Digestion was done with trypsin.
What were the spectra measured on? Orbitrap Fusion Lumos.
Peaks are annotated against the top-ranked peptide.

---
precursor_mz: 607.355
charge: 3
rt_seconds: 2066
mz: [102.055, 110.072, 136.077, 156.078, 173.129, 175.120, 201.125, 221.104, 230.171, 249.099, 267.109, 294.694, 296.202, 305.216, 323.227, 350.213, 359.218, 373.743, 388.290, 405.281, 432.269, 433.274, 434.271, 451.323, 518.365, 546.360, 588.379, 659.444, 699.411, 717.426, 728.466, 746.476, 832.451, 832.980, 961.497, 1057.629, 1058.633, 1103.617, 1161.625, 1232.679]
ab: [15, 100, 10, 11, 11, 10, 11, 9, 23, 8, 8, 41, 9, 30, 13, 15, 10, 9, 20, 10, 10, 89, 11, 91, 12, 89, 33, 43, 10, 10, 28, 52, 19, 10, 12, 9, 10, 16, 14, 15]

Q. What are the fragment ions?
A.
451.323  y1+ +K[TMTpro]
588.379  y2+ +H
294.694  y2++
717.426  y3+ +E
359.218  y3++
832.451  y4+ +D
961.497  y5+ +E
1161.625  y7+ +SL
433.274  b1+ +[TMTpro]-Q
546.360  b2+ +L
659.444  b3+ +I
746.476  b4+ +S
1232.679  b8+
699.411  y3-H2O+
350.213  y3-H2O++
728.466  b4-H2O+
405.281  a1+
518.365  a2+
173.129  int(IS-CO)
201.125  int(IS)
249.099  int(EH-H2O)
267.109  int(EH)
102.055  E immonium
110.072  H immonium
305.216  whole tag

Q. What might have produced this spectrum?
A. [TMTpro]-QLISLEDEHK[TMTpro]
Confidence: secure, 99%
Next best: none close

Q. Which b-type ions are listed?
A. b1, b2, b3, b4 and b8.